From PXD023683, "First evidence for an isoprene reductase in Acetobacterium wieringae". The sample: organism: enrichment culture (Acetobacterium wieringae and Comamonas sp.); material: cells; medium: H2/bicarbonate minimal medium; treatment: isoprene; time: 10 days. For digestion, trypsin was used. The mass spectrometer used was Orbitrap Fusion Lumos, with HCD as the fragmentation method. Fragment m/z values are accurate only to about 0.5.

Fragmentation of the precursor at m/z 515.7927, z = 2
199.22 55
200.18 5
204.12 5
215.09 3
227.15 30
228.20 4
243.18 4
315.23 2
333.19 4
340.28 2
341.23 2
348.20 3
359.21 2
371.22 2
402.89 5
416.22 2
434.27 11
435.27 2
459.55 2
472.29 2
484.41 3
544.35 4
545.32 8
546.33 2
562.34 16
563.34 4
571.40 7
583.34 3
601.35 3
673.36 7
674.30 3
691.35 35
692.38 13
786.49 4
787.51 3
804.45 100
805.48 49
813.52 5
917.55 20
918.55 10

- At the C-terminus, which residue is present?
  Lysine (K).

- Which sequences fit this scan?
  LLLEQTEGK
Probability: 0.99

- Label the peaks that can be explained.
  [(199.22, "a_2"), (204.12, "y_2"), (227.15, "b_2"), (315.23, "y_3-H2O"), (333.19, "y_3"), (340.28, "b_3"), (402.89, "y_7^2"), (416.22, "y_4-H2O"), (434.27, "y_4"), (435.27, "y_4+i"), (544.35, "y_5-H2O"), (545.32, "y_5-NH3"), (546.33, "y_5-NH3+i"), (562.34, "y_5"), (563.34, "y_5+i"), (673.36, "y_6-H2O"), (691.35, "y_6"), (692.38, "y_6+i"), (786.49, "y_7-H2O"), (804.45, "y_7"), (805.48, "y_7+i"), (917.55, "y_8"), (918.55, "y_8+i")]

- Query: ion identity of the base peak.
  Ion y_7 is the peak at m/z 804.45: the last 7 residues (LEQTEGK), charge 1+.